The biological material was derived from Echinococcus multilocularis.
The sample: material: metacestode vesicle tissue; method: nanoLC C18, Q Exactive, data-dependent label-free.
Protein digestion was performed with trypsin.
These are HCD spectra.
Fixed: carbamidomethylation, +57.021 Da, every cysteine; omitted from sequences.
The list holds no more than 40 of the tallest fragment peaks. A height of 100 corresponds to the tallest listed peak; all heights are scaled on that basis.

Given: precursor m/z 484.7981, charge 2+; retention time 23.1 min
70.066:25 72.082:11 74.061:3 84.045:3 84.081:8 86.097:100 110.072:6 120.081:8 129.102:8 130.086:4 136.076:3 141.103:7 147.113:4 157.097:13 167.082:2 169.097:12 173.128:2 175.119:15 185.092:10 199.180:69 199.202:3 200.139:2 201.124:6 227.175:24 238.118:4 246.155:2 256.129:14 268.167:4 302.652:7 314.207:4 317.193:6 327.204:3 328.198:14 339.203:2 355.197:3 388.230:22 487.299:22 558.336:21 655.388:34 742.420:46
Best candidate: LISPAVAAAR (very strong, 99%)
Mass error: +0.2 ppm | Backbone bonds with an ion: 8 of 9 | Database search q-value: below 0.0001 | Protein match: COP9 signalosome complex subunit 1 (EmuJ_000933300, A0A068YA22) | Neutral mass: 967.582 Da | Stretches of unproven order: none
Interpreted peaks: {"86.097": "imm. L/I", "199.180": "a2", "742.420": "y8", "655.388": "y7", "70.066": "imm. P", "227.175": "b2", "388.230": "y4", "487.299": "y5", "558.336": "y6", "175.119": "y1", "328.198": "y7++", "256.129": "internal SPA", "157.097": "internal SP-CO", "169.097": "internal PA", "72.082": "imm. V", "185.092": "internal SP", "141.103": "internal PA-CO", "201.124": "internal IS", "317.193": "y3", "314.207": "b3", "268.167": "internal PAV", "238.118": "internal SPA-H2O", "355.197": "internal SPAV", "167.082": "internal SP-H2O", "339.203": "internal PAVA", "246.155": "y2", "173.128": "internal IS-CO"}